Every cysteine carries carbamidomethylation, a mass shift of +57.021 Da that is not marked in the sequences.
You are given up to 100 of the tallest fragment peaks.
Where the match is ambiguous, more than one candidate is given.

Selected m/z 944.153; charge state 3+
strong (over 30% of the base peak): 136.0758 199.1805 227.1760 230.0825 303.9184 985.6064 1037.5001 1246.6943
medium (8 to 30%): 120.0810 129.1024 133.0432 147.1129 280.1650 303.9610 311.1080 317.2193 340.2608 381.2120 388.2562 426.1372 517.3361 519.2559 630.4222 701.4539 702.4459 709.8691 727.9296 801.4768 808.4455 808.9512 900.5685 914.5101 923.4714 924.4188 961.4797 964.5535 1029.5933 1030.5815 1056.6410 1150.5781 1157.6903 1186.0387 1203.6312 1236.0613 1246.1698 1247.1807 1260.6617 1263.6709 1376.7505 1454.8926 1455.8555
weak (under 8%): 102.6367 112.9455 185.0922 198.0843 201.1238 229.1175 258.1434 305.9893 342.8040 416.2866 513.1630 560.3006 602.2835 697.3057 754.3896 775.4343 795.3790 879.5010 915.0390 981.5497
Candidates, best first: {"YM[Oxidation]DSYDIVLVKEESLEVVNSILQK": "90%"}
Formula: C126H204N28O43S
Calculated monoisotopic mass: 2829.4358 Da
Share of listed intensity explained: 19%
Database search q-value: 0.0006
Protein match: Cytosolic 5'-nucleotidase 3A (Nt5c3a, Q9D020)
Location: 306-329
Measured neutral mass: 2829.437 Da
Order not fixed by the main ion series: Y1-M2, Y5-V8, L9-V10, K11-L15, V18-I21, L22-Q23
Ion assignments: 129.1024 [y1-H2O]; 136.0758 [immonium Y]; 147.1129 [y1]; 258.1434 [y2-NH3]; 311.1080 [b2]; 388.2562 [y3]; 426.1372 [b3]; 513.1630 [b4]; 801.4768 [y7]; 808.4455 [y14²⁺]; 808.9512 [y14²⁺ iso1]; 900.5685 [y8]; 914.5101 [y16²⁺]; 1029.5933 [y9]; 1260.6617 [y22²⁺]

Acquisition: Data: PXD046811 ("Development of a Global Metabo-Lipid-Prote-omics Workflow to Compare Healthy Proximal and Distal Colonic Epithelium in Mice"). Biological source: Mus musculus. The peptides come from proteins digested with trypsin. The mass spectrometer used was Q Exactive HF-X, with HCD as the fragmentation method.